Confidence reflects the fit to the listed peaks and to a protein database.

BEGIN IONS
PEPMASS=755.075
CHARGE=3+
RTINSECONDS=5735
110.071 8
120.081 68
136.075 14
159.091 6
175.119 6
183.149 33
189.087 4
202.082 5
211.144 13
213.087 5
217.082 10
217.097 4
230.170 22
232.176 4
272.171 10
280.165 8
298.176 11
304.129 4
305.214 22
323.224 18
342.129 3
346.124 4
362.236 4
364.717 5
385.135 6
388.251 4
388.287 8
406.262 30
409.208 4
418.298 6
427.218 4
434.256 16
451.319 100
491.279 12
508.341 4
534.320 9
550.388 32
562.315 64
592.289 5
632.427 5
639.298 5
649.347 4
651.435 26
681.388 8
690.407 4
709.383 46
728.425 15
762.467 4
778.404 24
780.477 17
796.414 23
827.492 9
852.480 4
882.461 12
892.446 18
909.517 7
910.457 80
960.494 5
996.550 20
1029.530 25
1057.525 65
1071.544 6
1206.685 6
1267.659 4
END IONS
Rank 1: [+304.2071]-EGAFSNFPISEETVK[+304.2071] (99%)
Molecular formula: C90[13C]14H161N19[15N]4O32
Share of listed intensity explained: 80%
Backbone bonds with an ion: 13 of 14
Protein match: Nucleolar RNA helicase 2 (Ddx21, Q9JIK5)
Residues: 257-271
Protein's organism: Mus musculus
Precursor neutral mass: 2262.203 Da
Order not fixed by the main ion series: P8-I9
Labelled peaks: 120.081 -> immonium F, 183.149 -> internal-PI-28, 189.087 -> internal-SE-28, 202.082 -> internal-SN, 211.144 -> internal-PI, 217.082 -> internal-SE, 280.165 -> internal-PIS-18, 298.176 -> internal-PIS, 305.214 -> cleaved tag, 346.124 -> internal-SEE, 406.262 -> a1, 427.218 -> internal-PISE, 434.256 -> b1, 451.319 -> y1, 491.279 -> b2, 534.320 -> a3, 550.388 -> y2, 562.315 -> b3, 651.435 -> y3, 681.388 -> a4, 709.383 -> b4, 762.467 -> y4-18, 778.404 -> b5-18, 780.477 -> y4, 796.414 -> b5, 882.461 -> a6, 892.446 -> b6-18, 909.517 -> y5, 910.457 -> b6, 996.550 -> y6, 1029.530 -> a7, 1057.525 -> b7, 1206.685 -> y8, 1267.659 -> b9

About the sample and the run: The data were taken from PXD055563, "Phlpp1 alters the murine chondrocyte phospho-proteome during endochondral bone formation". Species of origin: Mus musculus. Experimental condition: material: chondrocytes; extract: total protein (unenriched); fraction: 01. Digestion of the proteins employed trypsin. Instrument = Orbitrap Fusion Lumos.